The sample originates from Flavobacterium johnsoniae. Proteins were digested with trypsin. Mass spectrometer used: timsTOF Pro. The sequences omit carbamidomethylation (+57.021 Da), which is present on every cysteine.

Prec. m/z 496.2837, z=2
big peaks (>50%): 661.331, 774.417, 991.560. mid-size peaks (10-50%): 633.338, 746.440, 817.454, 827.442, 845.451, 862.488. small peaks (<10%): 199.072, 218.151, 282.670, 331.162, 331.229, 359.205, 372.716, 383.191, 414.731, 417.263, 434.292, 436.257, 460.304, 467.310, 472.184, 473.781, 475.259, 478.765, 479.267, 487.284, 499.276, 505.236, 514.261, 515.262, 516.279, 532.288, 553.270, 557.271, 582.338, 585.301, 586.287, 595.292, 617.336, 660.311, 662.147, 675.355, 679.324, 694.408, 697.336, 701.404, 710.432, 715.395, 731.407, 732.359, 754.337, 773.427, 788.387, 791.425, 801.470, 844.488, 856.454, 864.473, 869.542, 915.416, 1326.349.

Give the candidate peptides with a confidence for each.
FLRDEIAK
Match probability: 0.99

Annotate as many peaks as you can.
218.151 (y(2)), 331.229 (y(3)), 417.263 (b(3)), 487.284 (prec-H2O++), 514.261 (int. LRDE), 515.262 (b(4)-NH3), 532.288 (b(4)), 633.338 (a(5)), 661.331 (b(5)), 731.407 (y(6)), 774.417 (b(6)), 817.454 (a(7)), 827.442 (b(7)-H2O), 844.488 (y(7)), 845.451 (b(7)), 991.560 (prec)

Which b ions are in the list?
b3, b4, b5, b6 and b7.